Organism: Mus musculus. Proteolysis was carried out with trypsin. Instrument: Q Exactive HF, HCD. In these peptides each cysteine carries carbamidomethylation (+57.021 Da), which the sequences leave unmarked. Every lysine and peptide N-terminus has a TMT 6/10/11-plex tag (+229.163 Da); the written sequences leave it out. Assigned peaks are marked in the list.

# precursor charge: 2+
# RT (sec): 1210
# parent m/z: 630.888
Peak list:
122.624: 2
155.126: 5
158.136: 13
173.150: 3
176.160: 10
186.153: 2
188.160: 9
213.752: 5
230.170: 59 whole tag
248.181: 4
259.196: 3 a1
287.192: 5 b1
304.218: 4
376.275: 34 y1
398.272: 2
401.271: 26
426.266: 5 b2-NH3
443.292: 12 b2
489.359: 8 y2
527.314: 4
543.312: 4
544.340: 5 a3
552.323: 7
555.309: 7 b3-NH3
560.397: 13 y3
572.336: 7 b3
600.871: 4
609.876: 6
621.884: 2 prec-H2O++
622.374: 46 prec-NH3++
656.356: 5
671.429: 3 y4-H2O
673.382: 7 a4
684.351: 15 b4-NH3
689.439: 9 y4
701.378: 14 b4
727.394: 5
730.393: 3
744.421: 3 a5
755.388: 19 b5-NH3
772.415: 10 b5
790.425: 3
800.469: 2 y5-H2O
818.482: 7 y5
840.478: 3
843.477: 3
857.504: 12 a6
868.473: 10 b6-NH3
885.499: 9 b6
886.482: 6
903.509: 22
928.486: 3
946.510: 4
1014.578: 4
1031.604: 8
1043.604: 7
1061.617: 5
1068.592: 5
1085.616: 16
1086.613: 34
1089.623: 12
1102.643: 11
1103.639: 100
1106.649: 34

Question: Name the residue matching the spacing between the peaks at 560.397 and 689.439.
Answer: Delta = 129.042; match: glutamate (E) (residue mass 129.043).

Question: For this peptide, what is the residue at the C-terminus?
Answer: Lysine [K].

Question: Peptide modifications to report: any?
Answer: Nope.

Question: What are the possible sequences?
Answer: {"GREEAIK": "99%"}